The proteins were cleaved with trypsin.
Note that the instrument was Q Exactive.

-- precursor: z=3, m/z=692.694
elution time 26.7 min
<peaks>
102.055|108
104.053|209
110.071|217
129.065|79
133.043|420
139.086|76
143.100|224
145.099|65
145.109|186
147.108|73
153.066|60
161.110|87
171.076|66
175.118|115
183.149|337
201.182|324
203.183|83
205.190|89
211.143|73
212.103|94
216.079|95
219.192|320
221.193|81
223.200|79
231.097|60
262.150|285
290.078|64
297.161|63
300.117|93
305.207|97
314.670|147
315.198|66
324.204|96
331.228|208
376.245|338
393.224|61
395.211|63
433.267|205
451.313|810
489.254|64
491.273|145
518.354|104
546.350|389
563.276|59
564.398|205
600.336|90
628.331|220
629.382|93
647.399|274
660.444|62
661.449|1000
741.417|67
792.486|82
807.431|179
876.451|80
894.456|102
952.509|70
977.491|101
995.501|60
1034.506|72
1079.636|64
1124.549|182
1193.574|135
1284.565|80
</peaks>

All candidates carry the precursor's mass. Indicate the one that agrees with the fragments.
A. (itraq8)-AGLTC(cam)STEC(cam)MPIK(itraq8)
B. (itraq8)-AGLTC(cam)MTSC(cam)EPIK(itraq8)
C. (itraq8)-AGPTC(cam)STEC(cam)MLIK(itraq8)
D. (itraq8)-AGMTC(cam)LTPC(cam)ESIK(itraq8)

Answer: A
Matched b and y ion counts: 15 for A, 9 for B, 4 for C and 4 for D.

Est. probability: 99%
Interpreted peaks:
E immonium: 102.055
M immonium: 104.053
C(cam) immonium: 133.043
internal PI-CO: 183.149
internal PI: 211.143
internal TE: 231.097
internal EC(cam): 290.078
intact tag: 305.207
y3²⁺: 331.228
b1: 376.245
b2: 433.267
y1: 451.313
a3: 518.354
b3: 546.350
y2: 564.398
b4-H2O: 629.382
b4: 647.399
y3: 661.449
y4: 792.486
b5: 807.431
b6-H2O: 876.451
b6: 894.456
y5: 952.509
b7-H2O: 977.491
b7: 995.501
b8: 1124.549
b9: 1284.565